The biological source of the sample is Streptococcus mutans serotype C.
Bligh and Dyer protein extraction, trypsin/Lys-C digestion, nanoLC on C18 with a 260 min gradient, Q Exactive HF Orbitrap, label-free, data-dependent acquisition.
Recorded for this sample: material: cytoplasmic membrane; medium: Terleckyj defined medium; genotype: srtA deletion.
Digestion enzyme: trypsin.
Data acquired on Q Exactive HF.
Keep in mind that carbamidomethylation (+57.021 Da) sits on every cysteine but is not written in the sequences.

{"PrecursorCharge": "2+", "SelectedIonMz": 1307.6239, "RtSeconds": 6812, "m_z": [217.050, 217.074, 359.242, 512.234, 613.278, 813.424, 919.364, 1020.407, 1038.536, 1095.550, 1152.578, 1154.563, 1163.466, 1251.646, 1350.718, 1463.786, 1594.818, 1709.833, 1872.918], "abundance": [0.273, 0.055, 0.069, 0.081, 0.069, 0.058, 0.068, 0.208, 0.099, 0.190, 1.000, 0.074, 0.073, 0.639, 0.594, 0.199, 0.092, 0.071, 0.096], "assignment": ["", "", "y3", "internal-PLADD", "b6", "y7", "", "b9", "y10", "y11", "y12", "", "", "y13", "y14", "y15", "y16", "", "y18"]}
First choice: TPLADDEYDMIVVGGGPAGYYAAIR
Estimated probability: 90%
Next best: none close
Theoretical neutral mass: 2613.2421 Da; Error: -3.4 ppm; Matched intensity: 85%; Backbone bonds with an ion: 11 of 24; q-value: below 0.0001; Measured neutral mass: 2613.233 Da